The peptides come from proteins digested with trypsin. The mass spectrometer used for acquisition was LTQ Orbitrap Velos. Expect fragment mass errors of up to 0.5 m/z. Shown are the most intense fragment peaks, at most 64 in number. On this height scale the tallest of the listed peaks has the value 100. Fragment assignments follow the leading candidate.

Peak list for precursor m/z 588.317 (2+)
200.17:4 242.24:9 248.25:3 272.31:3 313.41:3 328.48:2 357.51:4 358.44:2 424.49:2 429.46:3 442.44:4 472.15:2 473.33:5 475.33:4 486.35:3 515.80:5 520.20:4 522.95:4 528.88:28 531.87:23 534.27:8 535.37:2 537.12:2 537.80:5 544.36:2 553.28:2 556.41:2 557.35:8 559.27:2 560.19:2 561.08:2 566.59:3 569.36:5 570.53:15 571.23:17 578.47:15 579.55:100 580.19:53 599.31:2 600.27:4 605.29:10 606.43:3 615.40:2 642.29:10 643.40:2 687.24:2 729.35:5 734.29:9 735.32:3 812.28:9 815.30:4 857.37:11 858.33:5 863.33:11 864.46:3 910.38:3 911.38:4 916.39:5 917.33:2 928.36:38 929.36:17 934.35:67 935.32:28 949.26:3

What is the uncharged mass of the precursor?
A neutral mass of 1174.619 Da follows from (m/z − 1.00728) × 2.

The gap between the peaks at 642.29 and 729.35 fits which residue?
A gap of 87.06 fits serine (S), residue mass 87.03.

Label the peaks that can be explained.
b2 242.24
y2 248.25
b10^2 528.88
y10^2 531.87
y5 534.27
y5 isotope 535.37
b5-H2O 553.28
b5 571.23
precursor-H2O^2 579.55
precursor-NH3^2 580.19
y6 605.29
y6 isotope 606.43
b6 642.29
b6 isotope 643.40
b7 729.35
y7 734.29
y7 isotope 735.32
b8 857.37
b8 isotope 858.33
y8 863.33
y8 isotope 864.46
b9-H2O 910.38
b9-NH3 911.38
y9-H2O 916.39
b9 928.36
b9 isotope 929.36
y9 934.35
y9 isotope 935.32

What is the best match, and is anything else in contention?
IKAEEASQAKT, near certain

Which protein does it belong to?
Prefoldin subunit 5 (BEMITA_LOCUS8313, A0A9P0ADN1), residues 153 to 163.

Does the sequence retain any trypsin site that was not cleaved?
Yes: after K2 and K10 (2 in all).

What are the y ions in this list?
y2, y5, y6, y7, y8, y9 and y10.

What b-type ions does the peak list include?
b2, b5, b6, b7, b8, b9 and b10.